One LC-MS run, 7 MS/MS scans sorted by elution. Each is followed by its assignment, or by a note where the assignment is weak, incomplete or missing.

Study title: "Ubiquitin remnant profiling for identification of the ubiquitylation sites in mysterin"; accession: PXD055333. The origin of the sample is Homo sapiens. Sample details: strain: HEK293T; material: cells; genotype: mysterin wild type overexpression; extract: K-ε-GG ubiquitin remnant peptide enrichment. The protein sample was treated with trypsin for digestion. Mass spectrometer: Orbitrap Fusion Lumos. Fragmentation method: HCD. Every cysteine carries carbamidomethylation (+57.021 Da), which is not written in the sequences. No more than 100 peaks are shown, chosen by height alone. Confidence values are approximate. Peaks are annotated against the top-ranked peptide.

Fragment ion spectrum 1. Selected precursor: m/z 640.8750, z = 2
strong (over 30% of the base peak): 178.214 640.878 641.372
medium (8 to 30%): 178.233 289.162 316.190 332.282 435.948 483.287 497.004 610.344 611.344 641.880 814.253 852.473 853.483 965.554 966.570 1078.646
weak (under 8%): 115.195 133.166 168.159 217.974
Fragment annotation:
mz,ion
289.162,y2
610.344,y5
852.473,y6
965.554,y7
483.287,y7++
1078.646,y8
316.190,b3
640.878,p++
611.344,y5 M+1
Potential peptides:
1) TTLLK(+114.04)HIANR	99%
Matched intensity: 32%
Bonds covered: 5 of 9
Organism: Homo sapiens

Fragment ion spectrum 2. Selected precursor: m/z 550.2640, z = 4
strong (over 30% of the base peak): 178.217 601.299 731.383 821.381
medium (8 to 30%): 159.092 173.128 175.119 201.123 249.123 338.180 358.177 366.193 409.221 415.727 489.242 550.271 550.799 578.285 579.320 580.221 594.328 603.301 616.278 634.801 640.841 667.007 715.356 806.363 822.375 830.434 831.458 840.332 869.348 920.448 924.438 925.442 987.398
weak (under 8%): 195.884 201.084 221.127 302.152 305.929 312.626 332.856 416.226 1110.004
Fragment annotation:
mz,ion
175.119,y1
489.242,y4
731.383,y5
366.193,y5++
830.434,y6
415.727,y6++
201.084,b2
580.221,b5-H2O
840.332,b7-H2O
987.398,b8-H2O
416.226,y6++ M+1
Potential peptides:
1) EAMEHPYFYTVVK(+114.04)DQAR	90%
Matched intensity: 23%
Bonds covered: 5 of 16

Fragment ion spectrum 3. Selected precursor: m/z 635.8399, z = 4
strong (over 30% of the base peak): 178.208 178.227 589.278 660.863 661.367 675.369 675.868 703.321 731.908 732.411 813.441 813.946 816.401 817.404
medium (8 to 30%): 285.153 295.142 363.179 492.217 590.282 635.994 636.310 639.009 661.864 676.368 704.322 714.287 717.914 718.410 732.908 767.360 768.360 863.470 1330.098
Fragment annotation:
mz,ion
363.179,y3
492.217,y4
589.278,y5
295.142,y5++
703.321,y6
816.401,y7
675.369,b12++
731.908,b13++
813.441,b14++
590.282,y5 M+1
675.868,b12++ M+1
676.368,b12++ M+2
704.322,y6 M+1
732.411,b13++ M+1
732.908,b13++ M+2
813.946,b14++ M+1
817.404,y7 M+1
Potential peptides:
1) IK(+114.04)ERPALNAQGGIYVINPEMGR	90%
Matched intensity: 64%
Bonds covered: 8 of 21
Organism: Homo sapiens

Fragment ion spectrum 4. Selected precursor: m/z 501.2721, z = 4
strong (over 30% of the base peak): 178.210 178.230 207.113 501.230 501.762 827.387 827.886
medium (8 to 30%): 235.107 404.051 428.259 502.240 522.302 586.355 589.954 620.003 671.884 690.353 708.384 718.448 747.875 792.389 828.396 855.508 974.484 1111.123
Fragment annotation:
mz,ion
718.448,y6
855.508,y7
428.259,y7++
671.884,y12++
620.003,y16+++
Potential peptides:
1) SGGSK(+114.04)EATTTLHMLTLLK	60%

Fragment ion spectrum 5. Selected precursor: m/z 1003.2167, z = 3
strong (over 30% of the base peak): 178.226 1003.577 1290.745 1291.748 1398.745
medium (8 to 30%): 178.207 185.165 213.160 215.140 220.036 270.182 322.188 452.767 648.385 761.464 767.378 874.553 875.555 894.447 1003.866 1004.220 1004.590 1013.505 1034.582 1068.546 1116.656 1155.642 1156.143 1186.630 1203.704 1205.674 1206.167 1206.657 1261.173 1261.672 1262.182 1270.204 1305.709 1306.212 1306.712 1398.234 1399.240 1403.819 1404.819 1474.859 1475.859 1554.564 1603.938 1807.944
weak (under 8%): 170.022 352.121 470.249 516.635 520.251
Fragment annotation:
mz,ion
322.188,y2
648.385,y5
761.464,y6
874.553,y7
1116.656,y9
1203.704,y10
1290.745,y11
1403.819,y12
1474.859,y13
1205.674,y20++
1398.234,y24++
213.160,b2
270.182,b3
767.378,b13++
1261.173,y21-NH3++
894.447,b16-NH3++
185.165,a2
875.555,y7 M+1
1206.167,y20++ M+1
1261.672,y21-NH3++ M+1
1262.182,y21-NH3++ M+2
1291.748,y11 M+1
1398.745,y24++ M+1
1399.240,y24++ M+2
1404.819,y12 M+1
1475.859,y13 M+1
Potential peptides:
1) VLGEAQTK(+114.04)AQHQQALSSLELLNVLFR	90%
Matched intensity: 48%
Bonds covered: 12 of 25
Organism: Homo sapiens

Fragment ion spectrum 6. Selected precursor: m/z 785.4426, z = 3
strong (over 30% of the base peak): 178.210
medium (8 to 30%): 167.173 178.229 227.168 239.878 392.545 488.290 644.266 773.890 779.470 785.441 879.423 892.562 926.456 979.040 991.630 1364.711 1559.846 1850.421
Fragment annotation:
mz,ion
879.423,y8
779.470,b7
892.562,b8
991.630,b9
785.441,p+++
Potential peptides:
1) RLEPLGIIVK(+114.04)ELTGDMQLSK	60%

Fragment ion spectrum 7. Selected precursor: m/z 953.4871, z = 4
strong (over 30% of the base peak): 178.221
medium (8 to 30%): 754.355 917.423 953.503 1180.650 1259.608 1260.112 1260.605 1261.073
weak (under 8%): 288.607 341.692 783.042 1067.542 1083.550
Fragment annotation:
mz,ion
754.355,y6
917.423,y7
1259.608,y20++
1067.542,b9
1180.650,b10
1260.112,y20++ M+1
1260.605,y20++ M+2
Potential peptides:
1) ILLLQNDPCLLPEVCLLYNK(+114.04)GEALYGYCNLK	60%